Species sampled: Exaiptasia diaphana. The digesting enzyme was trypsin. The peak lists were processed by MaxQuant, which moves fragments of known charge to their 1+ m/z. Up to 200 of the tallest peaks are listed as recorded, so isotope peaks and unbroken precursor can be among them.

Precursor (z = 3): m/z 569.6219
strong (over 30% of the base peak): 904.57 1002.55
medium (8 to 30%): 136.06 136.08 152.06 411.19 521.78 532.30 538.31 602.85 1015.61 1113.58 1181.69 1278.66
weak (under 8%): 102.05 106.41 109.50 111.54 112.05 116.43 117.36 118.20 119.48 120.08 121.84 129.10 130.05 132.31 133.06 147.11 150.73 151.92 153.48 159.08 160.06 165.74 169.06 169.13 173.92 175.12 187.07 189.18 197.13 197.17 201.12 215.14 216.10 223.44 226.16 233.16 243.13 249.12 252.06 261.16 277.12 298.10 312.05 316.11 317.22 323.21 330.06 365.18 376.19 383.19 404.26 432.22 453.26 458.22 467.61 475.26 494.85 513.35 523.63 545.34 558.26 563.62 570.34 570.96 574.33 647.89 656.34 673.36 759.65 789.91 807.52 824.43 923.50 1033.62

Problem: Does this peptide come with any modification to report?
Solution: Reportable modification: yes; phosphorylation on S10.

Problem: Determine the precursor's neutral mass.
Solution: 1705.844 Da, which is the difference m/z − 1.00728 multiplied by 3.

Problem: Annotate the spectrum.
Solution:
y1: 175.12
y4: 513.35
y7(2+): 453.26
y8: 1002.55
y10: 1278.66
b2: 187.07
b3: 316.11
y7-H3PO4: 807.52
y7-H3PO4(2+): 404.26
y8-H3PO4: 904.57
y9-H3PO4: 1033.62
y9-H2O: 1113.58
b2-H2O: 169.06
b3-H2O: 298.10
b4-H2O: 411.19
b5-H2O: 558.26
a1: 102.05
a2: 159.08
p-H2O(3+): 563.62
int EI-CO: 215.14
int PK: 226.16
int IF-CO: 233.16
int EI: 243.13
int FE-CO: 249.12
int IF: 261.16
int FE: 277.12
int PPK: 323.21
immonium F: 120.08

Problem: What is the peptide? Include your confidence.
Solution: EGEIFEPPKS(ph)PIKR
Probability: 99%

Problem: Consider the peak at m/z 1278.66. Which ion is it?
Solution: m/z: 1278.66 | Ion: y10 | Description: the last 10 residues (FEPPKSPIKR), charge 1+

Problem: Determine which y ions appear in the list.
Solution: y1, y4, y7, y8 and y10.

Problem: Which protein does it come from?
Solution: Phospholipid/glycerol acyltransferase domain-containing protein (A0A913X8Z4), residues 68 to 81.

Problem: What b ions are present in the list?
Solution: b2 and b3.